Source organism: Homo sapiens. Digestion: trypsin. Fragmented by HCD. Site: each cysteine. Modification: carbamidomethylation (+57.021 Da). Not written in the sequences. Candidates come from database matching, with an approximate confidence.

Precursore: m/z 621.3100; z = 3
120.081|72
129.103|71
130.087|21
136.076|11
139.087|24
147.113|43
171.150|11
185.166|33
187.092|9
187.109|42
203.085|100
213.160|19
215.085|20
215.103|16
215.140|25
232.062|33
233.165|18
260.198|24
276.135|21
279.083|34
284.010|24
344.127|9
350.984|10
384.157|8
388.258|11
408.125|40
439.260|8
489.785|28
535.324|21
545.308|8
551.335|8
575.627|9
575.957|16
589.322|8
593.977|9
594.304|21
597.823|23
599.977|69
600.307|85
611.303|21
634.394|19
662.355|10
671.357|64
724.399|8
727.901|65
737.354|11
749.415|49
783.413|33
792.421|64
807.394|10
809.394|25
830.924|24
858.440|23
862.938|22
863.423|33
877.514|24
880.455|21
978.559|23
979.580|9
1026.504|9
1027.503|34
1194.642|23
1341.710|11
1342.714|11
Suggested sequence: M(+15.99)MEIFSETKDVFQLK (0.60); MM(+15.99)EIFSETKDVFQLK (0.40)
Protein: Meiotic nuclear division protein 1 homolog (MND1, Q9BWT6); Residues: 16-30
Labelled peaks, assuming the first:
mz,ion
147.113,y1
260.198,y2
388.258,y3
535.324,y4
634.394,y5
749.415,y6
877.514,y7
439.260,y7 2+
978.559,y8
489.785,y8 2+
1194.642,y10
597.823,y10 2+
1341.710,y11
671.357,y11 2+
727.901,y12 2+
792.421,y13 2+
279.083,b2
408.125,b3
129.103,y1-H2O
130.087,y1-NH3
545.308,y9-H2O 2+
662.355,y11-H2O 2+
783.413,y13-H2O 2+
215.085,b2-CH4SO
344.127,b3-CH4SO
599.977,p-CH4SO 3+
187.109,int(DV-CO)
215.103,int(DV)
276.135,int(FQ)
120.081,immonium F
600.307,p-CH4SO 3+ 13C
1342.714,y11 13C